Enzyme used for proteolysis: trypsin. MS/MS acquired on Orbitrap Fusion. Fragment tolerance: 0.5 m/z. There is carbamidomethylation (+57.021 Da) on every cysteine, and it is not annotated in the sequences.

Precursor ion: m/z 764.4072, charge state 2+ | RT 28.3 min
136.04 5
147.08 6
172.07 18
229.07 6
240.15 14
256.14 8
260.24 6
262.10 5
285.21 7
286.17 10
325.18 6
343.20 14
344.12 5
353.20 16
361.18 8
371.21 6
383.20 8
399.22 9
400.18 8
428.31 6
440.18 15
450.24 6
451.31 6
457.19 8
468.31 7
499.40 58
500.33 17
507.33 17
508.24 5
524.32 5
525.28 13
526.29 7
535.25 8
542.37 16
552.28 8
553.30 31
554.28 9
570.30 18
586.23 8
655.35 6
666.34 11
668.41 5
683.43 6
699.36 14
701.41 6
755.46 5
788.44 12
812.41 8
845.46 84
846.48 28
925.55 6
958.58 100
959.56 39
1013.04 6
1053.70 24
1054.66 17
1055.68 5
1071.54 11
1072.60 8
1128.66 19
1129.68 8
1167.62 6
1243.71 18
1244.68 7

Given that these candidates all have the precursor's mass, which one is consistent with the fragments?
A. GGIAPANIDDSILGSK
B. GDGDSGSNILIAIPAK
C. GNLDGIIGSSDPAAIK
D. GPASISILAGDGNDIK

Which one? C, GNLDGIIGSSDPAAIK.

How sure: near certain, 99%
Fragment assignments: y10 at 958.58, y9 at 845.46, y5 at 499.40, y10 13C at 959.56, b6-NH3 at 553.30, y9 13C at 846.48, y11-H2O at 1053.70, y12 at 1128.66, b6 at 570.30, b2 at 172.07, y13 at 1243.71, y5 13C at 500.33, y11-H2O 13C at 1054.66, a6 at 542.37, b5-NH3 at 440.18, y8 at 788.44, b7-NH3 at 666.34, y11 at 1071.54, b6-NH3 13C at 554.28, b4 at 400.18, b5 at 457.19, y11 13C at 1072.60, b4-NH3 at 383.20, y12 13C at 1129.68, b6-H2O at 552.28, b3 at 285.21, y13 13C at 1244.68, y7 at 701.41, y1 at 147.08, y2 at 260.24, a7 at 655.35, parent-H2O++ at 755.46